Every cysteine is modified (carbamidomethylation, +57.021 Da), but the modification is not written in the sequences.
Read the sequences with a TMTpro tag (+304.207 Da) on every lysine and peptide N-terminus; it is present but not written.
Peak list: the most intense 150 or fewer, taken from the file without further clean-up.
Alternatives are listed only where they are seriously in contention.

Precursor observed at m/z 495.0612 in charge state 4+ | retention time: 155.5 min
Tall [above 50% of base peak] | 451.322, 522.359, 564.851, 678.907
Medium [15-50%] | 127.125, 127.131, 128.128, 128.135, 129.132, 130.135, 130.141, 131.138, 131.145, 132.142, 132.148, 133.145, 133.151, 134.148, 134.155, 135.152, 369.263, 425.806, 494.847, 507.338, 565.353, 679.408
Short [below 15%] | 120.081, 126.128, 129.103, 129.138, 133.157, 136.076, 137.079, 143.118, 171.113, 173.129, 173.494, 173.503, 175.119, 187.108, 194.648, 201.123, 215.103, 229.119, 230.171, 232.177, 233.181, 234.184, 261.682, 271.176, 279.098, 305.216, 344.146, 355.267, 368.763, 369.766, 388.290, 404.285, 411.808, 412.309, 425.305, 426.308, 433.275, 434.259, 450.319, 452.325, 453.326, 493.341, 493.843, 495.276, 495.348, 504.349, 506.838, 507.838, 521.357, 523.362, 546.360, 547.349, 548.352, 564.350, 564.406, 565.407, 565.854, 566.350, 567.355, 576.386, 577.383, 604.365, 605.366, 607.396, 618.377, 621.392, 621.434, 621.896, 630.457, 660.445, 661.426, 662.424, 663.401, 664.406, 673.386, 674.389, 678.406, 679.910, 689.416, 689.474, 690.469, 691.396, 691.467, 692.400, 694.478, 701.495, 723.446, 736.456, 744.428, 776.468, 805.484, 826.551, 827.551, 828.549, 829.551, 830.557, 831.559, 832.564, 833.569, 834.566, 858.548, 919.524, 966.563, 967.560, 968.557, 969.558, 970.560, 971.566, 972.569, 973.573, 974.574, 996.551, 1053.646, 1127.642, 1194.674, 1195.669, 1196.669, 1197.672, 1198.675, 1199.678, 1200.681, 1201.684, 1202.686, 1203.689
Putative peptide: KLYDIDVAK - 0.99
Modified residues: only the fixed ones; Monoisotopic mass: 1976.2128 Da; Bonds covered: 8 of 8; Protein's organism: Mus musculus; Precursor neutral mass: 1976.216 Da; Order not fixed by the main ion series: none
Labelled peaks:
| m/z | ion |
|---|---|
| 126.128 | reporter |
| 127.125 | reporter |
| 127.131 | reporter |
| 128.128 | reporter |
| 128.135 | reporter |
| 129.132 | reporter |
| 129.138 | reporter |
| 130.135 | reporter |
| 130.141 | reporter |
| 131.138 | reporter |
| 131.145 | reporter |
| 132.142 | reporter |
| 132.148 | reporter |
| 133.145 | reporter |
| 133.151 | reporter |
| 133.157 | reporter |
| 134.148 | reporter |
| 134.155 | reporter |
| 135.152 | reporter |
| 136.076 | immonium Y |
| 137.079 | immonium Y iso1 |
| 143.118 | internal VA-CO |
| 171.113 | internal VA |
| 187.108 | internal DV-CO |
| 201.123 | internal DI-CO |
| 215.103 | internal DV |
| 229.119 | internal DI |
| 261.682 | y2++ |
| 279.098 | internal YD |
| 305.216 | cleaved tag |
| 344.146 | internal DID |
| 369.263 | b1++ |
| 369.766 | b1++ iso1 |
| 425.806 | b2++ |
| 426.308 | b2++ iso1 |
| 451.322 | y1 |
| 452.325 | y1 iso1 |
| 453.326 | y1 iso2 |
| 504.349 | y2-H2O |
| 507.338 | b3++ |
| 507.838 | b3++ iso1 |
| 522.359 | y2 |
| 523.362 | y2 iso1 |
| 564.851 | b4++ |
| 565.353 | b4++ iso1 |
| 565.854 | b4++ iso2 |
| 621.392 | b5++ |
| 621.434 | y3 |
| 621.896 | b5++ iso1 |
| 678.907 | b6++ |
| 679.408 | b6++ iso1 |
| 679.910 | b6++ iso2 |
| 736.456 | y4 |

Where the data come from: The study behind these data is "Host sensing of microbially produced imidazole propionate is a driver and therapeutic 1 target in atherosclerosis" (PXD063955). The sample comes from Mus musculus. Proteins were proteolysed with trypsin. Measured on Orbitrap Fusion (HCD).